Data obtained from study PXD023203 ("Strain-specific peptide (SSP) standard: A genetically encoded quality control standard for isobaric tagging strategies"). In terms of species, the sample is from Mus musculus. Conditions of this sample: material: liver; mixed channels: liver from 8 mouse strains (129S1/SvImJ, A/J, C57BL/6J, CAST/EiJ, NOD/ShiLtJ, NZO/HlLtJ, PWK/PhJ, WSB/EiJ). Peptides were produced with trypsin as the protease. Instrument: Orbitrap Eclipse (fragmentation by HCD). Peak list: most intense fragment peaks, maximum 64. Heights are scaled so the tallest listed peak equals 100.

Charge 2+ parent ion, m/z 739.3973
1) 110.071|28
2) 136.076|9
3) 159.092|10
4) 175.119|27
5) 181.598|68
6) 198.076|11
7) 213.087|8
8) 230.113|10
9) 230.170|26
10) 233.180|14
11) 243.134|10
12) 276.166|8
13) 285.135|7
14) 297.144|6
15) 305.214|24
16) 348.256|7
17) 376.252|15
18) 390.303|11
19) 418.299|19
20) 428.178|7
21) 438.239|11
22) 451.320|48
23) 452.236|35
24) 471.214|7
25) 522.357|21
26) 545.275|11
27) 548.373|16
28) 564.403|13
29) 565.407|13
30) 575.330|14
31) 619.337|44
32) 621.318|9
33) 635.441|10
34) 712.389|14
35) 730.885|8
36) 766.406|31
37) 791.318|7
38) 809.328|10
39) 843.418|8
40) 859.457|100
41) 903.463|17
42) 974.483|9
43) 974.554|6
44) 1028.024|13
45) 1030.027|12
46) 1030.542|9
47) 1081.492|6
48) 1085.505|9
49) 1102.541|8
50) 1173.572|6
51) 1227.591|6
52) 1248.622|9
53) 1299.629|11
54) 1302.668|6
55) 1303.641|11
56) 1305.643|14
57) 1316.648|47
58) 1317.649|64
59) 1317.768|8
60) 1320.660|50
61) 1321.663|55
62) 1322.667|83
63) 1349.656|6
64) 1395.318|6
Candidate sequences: {"(+304.21)-AQDFHWLTR": "very strong, 99%"}
Modified residues: a TMTpro tag on the N-terminus
Molecular formula: C62[13C]7H101N17[15N]2O17
Calculated monoisotopic mass: 1476.7798 Da
Intensity explained: 34%
Backbone bonds with an ion: 8 of 8
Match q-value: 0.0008
Observed mass: 1476.780 Da
Residues whose order the peaks leave open: none
Fragment ions: 110.071 = H immonium; 159.092 = W immonium; 175.119 = y1+; 276.166 = y2+; 305.214 = tag ion; 348.256 = a1+; 376.252 = b1+; 452.236 = b5++; 471.214 = internal FHW; 545.275 = b6++; 575.330 = y4+; 619.337 = b3+; 712.389 = y5+; 730.885 = prec-NH3++; 766.406 = b4+; 859.457 = y6+; 903.463 = b5+; 974.483 = y7+; 1102.541 = y8+